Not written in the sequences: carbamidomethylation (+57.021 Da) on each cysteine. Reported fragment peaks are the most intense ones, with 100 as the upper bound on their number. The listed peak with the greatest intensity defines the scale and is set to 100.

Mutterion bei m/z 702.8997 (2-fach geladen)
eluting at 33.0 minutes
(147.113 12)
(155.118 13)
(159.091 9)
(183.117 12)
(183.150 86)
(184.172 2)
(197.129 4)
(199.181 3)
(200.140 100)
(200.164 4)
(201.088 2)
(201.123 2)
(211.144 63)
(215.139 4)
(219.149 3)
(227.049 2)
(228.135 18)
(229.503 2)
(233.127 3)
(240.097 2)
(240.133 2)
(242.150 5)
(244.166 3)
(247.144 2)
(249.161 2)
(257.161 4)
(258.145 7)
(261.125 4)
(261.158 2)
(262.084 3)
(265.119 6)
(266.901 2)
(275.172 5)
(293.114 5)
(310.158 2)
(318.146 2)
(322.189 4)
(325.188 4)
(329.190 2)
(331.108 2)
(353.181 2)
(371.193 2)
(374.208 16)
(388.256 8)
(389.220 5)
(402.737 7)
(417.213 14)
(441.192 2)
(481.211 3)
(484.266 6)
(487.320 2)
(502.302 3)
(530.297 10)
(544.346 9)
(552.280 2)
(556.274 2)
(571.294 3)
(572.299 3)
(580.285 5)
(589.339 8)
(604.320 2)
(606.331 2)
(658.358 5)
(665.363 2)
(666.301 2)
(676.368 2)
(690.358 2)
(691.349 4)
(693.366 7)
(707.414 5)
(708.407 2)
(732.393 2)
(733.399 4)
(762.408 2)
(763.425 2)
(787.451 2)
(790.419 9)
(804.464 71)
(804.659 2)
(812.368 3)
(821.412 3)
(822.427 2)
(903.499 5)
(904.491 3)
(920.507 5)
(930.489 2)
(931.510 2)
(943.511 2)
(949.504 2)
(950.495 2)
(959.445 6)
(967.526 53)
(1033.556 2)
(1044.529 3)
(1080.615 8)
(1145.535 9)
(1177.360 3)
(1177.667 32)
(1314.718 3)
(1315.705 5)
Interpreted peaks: y1 = 147.11; y2 = 275.17; y3 = 388.26; y4 = 487.32; y5 = 544.35; y6 = 707.41; y7 = 804.46; y7++ = 402.74; y8 = 967.53; y8++ = 484.27; y9 = 1080.62; y10 = 1177.67; y10++ = 589.34; b2 = 228.14; b3 = 325.19; y2-H2O = 257.16; y2-NH3 = 258.15; y8-NH3 = 950.50; a2 = 200.14; internal IP-CO = 183.15; internal IP = 211.14; internal YP-CO = 233.13; internal IQ = 242.15; internal YP = 261.13; internal PYG = 318.15; internal PIY = 374.21; internal PYGV = 417.21; internal YPYG = 481.21; internal PYGVI = 530.30; internal PYGVIQ = 658.36; internal PIYPYG = 691.35
Matches: {"NIPIYPYGVIQK": 0.99}
Modified residues: none
Chemical formula: C68H105N15O17
Calculated mass: 1403.7813 Da
Explained intensity: 71%
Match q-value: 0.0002
Precursor neutral mass: 1403.785 Da
Order not shown by the fragments: N1-I2

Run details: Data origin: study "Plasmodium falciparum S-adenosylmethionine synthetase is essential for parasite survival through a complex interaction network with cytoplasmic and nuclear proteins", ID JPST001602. Sample conditions: organism: Plasmodium falciparum; strain: NF54; extract: streptavidin pull-down of biotinylated proteins; method: nanoLC-MS/MS Orbitrap Exploris 480 DDA positive mode. The digesting enzyme was trypsin. The fragmentation method was HCD.